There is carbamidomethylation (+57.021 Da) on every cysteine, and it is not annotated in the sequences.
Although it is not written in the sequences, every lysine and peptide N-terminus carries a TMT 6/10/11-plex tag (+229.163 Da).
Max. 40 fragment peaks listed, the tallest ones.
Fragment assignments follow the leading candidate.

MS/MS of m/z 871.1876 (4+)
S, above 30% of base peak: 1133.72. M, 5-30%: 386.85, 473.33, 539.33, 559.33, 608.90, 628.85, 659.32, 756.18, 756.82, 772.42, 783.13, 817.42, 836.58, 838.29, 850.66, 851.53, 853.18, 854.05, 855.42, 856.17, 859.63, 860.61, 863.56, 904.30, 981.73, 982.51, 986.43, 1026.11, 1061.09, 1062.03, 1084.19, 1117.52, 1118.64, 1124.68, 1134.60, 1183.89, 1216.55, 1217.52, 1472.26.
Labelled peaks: b6^2 (386.85); y5 (539.33); b9^2 (559.33); b10^2 (608.90); b5 (659.32); y18^3 (756.18); b6 (772.42); y7 (817.42); b13-18^2 (855.42); b8 (986.43); b9 (1117.52); y18-18^2 (1124.68); y18^2 (1133.72); b10 (1216.55); b10 13C (1217.52); b23^2 (1472.26)
First choice: S(fo)GDAAIVDMVPGKPMCVESFSDYPPLGR, probability 0.35

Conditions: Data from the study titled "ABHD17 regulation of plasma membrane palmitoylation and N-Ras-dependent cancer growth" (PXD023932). Sample organism: Homo sapiens. Recorded for this sample: strain: OCI-AML3; material: cells. Proteins were proteolysed with trypsin. Ion dissociation was performed by CID. Expect fragment mass errors of up to 0.5 m/z.